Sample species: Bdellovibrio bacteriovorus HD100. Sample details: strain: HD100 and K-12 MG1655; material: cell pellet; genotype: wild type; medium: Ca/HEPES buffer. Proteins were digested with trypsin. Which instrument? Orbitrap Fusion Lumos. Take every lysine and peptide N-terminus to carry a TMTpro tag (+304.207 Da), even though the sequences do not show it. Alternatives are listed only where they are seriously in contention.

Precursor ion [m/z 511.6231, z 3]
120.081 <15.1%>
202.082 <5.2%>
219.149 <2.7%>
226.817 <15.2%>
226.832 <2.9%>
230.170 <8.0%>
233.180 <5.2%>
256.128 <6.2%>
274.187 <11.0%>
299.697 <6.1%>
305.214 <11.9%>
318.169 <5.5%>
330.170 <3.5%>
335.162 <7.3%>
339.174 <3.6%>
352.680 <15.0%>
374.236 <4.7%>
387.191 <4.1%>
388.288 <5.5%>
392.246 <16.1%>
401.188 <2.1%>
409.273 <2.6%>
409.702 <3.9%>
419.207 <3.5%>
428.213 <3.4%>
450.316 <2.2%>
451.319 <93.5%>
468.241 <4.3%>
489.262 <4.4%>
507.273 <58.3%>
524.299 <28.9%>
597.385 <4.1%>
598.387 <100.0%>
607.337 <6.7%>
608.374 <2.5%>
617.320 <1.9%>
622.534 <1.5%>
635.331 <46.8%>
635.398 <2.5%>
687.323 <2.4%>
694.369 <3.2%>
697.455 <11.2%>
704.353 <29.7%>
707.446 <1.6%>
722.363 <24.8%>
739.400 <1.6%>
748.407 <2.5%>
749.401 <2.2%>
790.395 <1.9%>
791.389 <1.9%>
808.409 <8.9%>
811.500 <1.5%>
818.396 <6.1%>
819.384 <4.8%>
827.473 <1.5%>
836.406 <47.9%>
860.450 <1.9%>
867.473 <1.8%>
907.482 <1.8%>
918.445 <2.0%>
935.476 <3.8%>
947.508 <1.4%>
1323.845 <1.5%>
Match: SDQSNVFK, probability 0.99
Elemental formula: C55[13C]14H111N13[15N]4O21
Bonds covered: 7 of 7
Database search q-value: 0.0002
Source protein: Pilus assembly protein (B9G79_14540, A0A1Z3NB73)
Location: 2-9
Protein's organism: Bdellovibrio bacteriovorus
Neutral mass: 1531.847 Da
Fragment matches:
120.08	immonium F
202.08	internal SN
299.70	y_2^2
305.21	tag ion
392.25	b_1
451.32	y_1
489.26	b_2-H2O
507.27	b_2
598.39	y_2
607.34	a_3
617.32	b_3-H2O
635.33	b_3
694.37	a_4
697.46	y_3
704.35	b_4-H2O
722.36	b_4
808.41	a_5
811.50	y_4
818.40	b_5-H2O
819.38	b_5-NH3
836.41	b_5
907.48	a_6
918.45	b_6-NH3
935.48	b_6